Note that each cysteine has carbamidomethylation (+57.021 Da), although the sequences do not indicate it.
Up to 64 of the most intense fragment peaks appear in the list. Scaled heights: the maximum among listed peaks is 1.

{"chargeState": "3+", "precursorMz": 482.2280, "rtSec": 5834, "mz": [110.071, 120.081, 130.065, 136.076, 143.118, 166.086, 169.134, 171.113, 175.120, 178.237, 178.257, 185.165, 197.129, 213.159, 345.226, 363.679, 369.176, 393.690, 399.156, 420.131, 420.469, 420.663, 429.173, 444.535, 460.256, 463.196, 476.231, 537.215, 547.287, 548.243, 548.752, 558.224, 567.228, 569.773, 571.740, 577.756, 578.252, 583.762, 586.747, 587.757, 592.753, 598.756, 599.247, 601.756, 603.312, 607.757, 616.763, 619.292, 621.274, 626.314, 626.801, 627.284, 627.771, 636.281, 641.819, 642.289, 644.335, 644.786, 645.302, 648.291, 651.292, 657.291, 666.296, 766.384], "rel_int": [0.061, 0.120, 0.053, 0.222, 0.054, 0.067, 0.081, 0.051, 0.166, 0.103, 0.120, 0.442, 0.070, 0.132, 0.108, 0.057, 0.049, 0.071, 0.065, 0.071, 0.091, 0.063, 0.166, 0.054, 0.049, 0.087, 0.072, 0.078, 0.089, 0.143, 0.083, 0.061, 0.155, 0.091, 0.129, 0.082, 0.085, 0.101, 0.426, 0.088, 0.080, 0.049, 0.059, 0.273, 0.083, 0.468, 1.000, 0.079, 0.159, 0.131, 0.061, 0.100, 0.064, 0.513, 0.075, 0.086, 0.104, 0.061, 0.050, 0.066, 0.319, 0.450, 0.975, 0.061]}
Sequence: unassigned

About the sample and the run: The sample comes from Moorella thermoacetica ATCC 39073. Sample details: strain: ATCC 39073. The protease here was trypsin. The mass spectrometer used was Orbitrap Fusion Lumos, with HCD as the fragmentation method.